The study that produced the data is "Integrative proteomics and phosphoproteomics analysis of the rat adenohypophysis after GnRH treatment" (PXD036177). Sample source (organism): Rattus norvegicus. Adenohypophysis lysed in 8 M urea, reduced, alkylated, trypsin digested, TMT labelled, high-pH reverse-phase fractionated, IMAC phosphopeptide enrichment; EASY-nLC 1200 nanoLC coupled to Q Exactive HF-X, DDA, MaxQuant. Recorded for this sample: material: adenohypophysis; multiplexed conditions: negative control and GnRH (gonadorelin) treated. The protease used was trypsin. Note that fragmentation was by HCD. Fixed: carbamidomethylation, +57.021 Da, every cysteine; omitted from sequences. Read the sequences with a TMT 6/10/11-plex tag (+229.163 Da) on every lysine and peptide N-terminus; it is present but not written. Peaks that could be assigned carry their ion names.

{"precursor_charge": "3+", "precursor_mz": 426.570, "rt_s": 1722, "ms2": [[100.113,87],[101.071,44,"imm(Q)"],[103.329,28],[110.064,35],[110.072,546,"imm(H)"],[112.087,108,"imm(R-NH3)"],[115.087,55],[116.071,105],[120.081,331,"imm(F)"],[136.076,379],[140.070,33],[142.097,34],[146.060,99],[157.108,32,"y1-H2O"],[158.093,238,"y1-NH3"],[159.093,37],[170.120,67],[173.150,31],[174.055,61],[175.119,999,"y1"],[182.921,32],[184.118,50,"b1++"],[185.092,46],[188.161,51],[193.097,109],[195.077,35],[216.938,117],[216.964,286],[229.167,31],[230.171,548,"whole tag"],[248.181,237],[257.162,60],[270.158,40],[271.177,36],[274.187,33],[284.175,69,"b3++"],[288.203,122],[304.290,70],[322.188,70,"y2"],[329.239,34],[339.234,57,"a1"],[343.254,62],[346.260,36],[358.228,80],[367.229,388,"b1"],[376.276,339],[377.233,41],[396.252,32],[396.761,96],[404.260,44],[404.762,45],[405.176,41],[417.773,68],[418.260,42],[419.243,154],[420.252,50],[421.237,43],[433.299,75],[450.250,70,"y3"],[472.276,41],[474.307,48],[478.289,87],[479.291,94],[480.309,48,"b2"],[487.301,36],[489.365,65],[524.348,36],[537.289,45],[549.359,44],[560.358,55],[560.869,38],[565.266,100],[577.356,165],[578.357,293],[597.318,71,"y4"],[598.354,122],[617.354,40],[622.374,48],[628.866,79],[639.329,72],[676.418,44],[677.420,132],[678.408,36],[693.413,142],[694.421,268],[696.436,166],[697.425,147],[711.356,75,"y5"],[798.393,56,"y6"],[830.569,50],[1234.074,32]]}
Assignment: HLSNFQFR
Probability correct: 99%
Formula: C56[13C]4H89N16[15N]O14 | Theoretical neutral mass: 1276.6879 Da | Backbone bonds with an ion: 7 of 7 | Source protein: Nuclear cap-binding protein subunit 1 (Ncbp1, Q56A27) | Residues: 420-427 | Taxon: Rattus norvegicus | Precursor neutral mass: 1276.688 Da | Termini: one end was not made by the enzyme | Order taken from the database: none